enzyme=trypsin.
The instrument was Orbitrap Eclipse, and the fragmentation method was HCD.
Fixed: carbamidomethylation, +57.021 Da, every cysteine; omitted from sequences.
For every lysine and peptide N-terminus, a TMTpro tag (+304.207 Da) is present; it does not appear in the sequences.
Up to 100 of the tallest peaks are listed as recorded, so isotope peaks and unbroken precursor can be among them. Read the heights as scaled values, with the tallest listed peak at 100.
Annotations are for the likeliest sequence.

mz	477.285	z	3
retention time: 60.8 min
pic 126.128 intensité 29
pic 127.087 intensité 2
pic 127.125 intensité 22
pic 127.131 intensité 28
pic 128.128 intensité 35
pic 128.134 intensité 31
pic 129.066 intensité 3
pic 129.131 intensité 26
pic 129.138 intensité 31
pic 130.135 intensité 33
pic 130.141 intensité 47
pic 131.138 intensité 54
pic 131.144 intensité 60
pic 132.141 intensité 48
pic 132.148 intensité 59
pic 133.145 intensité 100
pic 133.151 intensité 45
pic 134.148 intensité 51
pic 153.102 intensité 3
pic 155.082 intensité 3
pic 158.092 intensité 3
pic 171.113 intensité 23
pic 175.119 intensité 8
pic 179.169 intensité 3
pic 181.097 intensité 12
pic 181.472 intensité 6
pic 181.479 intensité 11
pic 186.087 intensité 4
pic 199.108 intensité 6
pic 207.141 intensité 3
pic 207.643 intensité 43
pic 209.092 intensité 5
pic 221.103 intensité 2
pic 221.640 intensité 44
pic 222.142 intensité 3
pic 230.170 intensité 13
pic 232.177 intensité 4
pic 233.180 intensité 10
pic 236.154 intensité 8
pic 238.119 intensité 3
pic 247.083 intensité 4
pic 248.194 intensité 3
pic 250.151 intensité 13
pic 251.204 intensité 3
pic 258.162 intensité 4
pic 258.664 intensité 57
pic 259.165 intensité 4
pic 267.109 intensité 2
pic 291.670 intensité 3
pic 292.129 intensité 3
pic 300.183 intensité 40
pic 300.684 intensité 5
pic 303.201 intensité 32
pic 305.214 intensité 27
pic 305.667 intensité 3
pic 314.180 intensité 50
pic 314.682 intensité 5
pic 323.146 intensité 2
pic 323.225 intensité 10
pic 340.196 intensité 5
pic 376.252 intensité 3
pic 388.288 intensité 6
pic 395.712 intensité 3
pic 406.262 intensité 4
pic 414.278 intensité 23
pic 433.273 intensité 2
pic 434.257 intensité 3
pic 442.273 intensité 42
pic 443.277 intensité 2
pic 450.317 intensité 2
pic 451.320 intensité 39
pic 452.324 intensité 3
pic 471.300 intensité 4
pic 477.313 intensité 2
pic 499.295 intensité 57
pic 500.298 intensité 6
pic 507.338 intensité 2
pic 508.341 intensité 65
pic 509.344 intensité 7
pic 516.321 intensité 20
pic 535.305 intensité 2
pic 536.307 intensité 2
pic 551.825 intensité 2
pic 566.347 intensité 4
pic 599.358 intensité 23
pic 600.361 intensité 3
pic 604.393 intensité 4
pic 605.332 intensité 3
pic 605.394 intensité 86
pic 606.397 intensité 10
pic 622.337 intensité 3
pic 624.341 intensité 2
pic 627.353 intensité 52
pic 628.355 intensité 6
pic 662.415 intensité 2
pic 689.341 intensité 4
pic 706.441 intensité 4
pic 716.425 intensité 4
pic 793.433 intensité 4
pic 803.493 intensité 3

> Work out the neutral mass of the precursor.
(m/z − 1.00728) × 3 = 1428.833 Da.

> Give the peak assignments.
451.320 y1 +K, 508.341 y2 +G, 605.394 y3 +P, 303.201 y3 2+, 706.441 y4 +T, 803.493 y5 +P, 442.273 b1 +H, 221.640 b1 2+, 499.295 b2 +G, 250.151 b2 2+, 627.353 b3 +Q, 314.180 b3 2+, 305.667 b3-NH3 2+, 414.278 a1, 471.300 a2, 599.358 a3, 127.087 int(PG-CO), 155.082 int(PG), 158.092 int(GQ-CO), 171.113 int(PT-CO), 181.097 int(PT-H2O), 186.087 int(GQ), 199.108 int(PT), 305.214 whole tag, 126.128 reporter ion, 127.125 reporter ion, 127.131 reporter ion, 128.128 reporter ion, 128.134 reporter ion, 129.131 reporter ion, 129.138 reporter ion, 130.135 reporter ion, 130.141 reporter ion, 131.138 reporter ion, 131.144 reporter ion, 132.141 reporter ion, 132.148 reporter ion, 133.145 reporter ion, 133.151 reporter ion, 134.148 reporter ion, 222.142 b1 2+ 13C, 314.682 b3 2+ 13C, 443.277 b1 13C, 452.324 y1 13C, 500.298 b2 13C, 509.344 y2 13C, 600.361 a3 13C, 606.397 y3 13C, 628.355 b3 13C

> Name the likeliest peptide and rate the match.
- HGQPTPGK, secure, 99%

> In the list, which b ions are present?
b1, b2 and b3.

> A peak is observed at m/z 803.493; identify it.
At m/z 803.493: y5, corresponding to the last 5 residues (PTPGK), charge 1+.